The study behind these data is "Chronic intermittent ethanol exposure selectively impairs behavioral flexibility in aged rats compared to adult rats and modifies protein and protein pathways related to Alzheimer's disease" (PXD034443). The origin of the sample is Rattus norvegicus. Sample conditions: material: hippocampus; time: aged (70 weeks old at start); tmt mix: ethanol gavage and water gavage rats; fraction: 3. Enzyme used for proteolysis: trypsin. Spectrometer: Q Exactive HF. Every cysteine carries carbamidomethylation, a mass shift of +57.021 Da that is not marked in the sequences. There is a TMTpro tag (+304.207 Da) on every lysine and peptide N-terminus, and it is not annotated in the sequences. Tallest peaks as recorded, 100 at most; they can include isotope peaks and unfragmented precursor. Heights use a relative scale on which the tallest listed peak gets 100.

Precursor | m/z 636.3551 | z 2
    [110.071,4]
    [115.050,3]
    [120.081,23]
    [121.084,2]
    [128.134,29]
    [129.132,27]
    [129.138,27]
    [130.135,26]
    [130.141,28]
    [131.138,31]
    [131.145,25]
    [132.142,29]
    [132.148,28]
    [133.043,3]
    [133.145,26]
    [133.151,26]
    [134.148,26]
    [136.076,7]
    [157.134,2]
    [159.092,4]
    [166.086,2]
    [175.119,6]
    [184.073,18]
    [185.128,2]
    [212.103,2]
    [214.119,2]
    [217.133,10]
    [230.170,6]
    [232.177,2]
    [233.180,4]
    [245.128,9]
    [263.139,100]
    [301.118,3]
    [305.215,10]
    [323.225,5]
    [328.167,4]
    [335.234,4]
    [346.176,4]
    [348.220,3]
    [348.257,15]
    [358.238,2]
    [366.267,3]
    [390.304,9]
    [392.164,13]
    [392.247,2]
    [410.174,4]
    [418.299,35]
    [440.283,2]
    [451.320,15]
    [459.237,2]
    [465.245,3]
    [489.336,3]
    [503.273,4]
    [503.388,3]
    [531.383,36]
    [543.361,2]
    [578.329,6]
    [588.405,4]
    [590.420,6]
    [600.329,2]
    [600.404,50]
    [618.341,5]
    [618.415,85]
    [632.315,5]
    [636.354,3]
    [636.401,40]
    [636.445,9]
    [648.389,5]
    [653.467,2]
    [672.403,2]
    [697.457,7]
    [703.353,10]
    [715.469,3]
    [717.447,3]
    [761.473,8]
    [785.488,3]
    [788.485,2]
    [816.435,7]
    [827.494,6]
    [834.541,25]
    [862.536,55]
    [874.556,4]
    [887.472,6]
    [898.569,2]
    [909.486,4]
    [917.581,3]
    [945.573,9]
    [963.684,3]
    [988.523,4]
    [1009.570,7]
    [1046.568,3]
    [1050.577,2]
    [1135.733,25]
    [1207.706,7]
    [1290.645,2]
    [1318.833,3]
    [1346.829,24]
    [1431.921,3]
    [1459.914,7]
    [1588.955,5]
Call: LLSPFM[Oxidation]PF
How sure: 99%
Formula: C56[13C]7H95N9[15N]2O14S
Calculated monoisotopic mass: 1270.6956 Da
Precursor error: +0.0 ppm
Share of listed intensity explained: 69%
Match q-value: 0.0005
Measured neutral mass: 1270.696 Da
Cleavage: one end was not made by the enzyme
Order not fixed by the main ion series: none
Ion assignments: immonium F (120.081), immonium F isotope (121.084), reporter ion (128.134), reporter ion (129.132), reporter ion (129.138), reporter ion (130.135), reporter ion (130.141), reporter ion (131.138), reporter ion (131.145), reporter ion (132.142), reporter ion (132.148), reporter ion (133.145), reporter ion (133.151), reporter ion (134.148), y1+ (166.086), y2-H2O+ (245.128), y2+ (263.139), tag ion (305.215), y3-CH4SO+ (346.176), a1+ (390.304), y3-H2O+ (392.164), y3+ (410.174), b1+ (418.299), a2+ (503.388), b2+ (531.383), a3+ (590.420), b3-H2O+ (600.404), b3+ (618.415), prec++ (636.354), b4-H2O+ (697.457), b4+ (715.469), a5+ (834.541), b5+ (862.536), b6-CH4SO+ (945.573), b6+ (1009.570)